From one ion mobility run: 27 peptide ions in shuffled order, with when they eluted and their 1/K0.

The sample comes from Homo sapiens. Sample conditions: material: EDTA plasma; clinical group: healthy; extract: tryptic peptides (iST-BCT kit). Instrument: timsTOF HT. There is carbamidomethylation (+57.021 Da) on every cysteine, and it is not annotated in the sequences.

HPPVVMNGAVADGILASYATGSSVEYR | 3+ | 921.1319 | 50.6 min | 1.205
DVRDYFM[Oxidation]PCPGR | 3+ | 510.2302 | 40.8 min | 0.758
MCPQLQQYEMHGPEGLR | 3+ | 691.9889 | 44.9 min | 0.919
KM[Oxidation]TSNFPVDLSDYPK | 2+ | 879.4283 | 46.1 min | 1.135
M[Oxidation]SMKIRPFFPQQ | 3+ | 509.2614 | 42.9 min | 0.765
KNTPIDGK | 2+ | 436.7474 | 5.6 min | 0.797
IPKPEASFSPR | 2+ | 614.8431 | 28.4 min | 0.922
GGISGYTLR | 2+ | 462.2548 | 30.5 min | 0.824
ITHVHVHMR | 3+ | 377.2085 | 8.4 min | 0.735
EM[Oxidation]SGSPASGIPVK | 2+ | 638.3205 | 24.8 min | 0.926
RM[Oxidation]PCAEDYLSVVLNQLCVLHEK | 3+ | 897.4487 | 51.8 min | 1.118
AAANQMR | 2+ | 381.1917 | 3.1 min | 0.723
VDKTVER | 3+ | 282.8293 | 5.3 min | 0.656
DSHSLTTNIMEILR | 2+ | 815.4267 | 51.5 min | 1.091
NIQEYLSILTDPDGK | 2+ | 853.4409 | 51.8 min | 1.093
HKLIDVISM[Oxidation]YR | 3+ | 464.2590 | 43.4 min | 0.799
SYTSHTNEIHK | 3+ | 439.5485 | 6.5 min | 0.748
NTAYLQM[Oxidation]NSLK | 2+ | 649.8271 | 26.7 min | 0.949
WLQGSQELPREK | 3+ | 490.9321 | 30.0 min | 0.782
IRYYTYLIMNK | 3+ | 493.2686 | 46.8 min | 0.775
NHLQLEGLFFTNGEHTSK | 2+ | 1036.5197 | 48.3 min | 1.269
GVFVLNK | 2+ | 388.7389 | 35.4 min | 0.736
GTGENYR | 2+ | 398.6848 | 5.0 min | 0.742
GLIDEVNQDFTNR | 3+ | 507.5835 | 45.7 min | 0.759
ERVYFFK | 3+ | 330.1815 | 34.4 min | 0.693
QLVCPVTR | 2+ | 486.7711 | 22.7 min | 0.836
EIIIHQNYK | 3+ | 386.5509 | 20.8 min | 0.763